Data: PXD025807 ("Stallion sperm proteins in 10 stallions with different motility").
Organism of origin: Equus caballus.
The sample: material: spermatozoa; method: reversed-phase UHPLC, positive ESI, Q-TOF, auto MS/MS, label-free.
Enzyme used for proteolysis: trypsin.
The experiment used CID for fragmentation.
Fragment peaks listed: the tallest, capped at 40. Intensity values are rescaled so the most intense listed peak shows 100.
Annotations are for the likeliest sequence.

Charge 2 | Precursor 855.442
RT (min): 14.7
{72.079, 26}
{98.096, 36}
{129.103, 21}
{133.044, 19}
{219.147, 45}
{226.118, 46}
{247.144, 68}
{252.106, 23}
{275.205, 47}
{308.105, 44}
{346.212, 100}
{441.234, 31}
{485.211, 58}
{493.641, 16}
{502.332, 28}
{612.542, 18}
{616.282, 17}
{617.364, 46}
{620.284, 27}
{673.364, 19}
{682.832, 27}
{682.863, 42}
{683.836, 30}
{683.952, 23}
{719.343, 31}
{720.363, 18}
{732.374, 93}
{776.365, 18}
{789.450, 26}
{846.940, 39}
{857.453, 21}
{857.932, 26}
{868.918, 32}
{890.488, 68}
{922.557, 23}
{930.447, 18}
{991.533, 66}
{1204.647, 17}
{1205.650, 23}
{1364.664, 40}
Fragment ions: 275.205: y2 +KK, 502.332: y4 +VQ, 617.364: y5 +D, 789.450: y7 +AT, 890.488: y8 +T, 991.533: y9 +T, 1204.647: y12 +GGV, 1364.664: y13 +C(cam), 682.832: y13^2, 732.374: y14^2 +V, 247.144: b2 +VF, 346.212: b3 +V, 620.284: b6 +C(cam)GG, 719.343: b7 +V, 129.103: y1-18, 219.147: a2, 846.940: prec-17^2, 72.079: imm(V), 133.044: imm(C(cam)), 1205.650: y12 13C
Top hit: VFVC(cam)GGVTTATDVQKK [0.99]
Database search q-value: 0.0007 | Precursor neutral mass: 1708.869 Da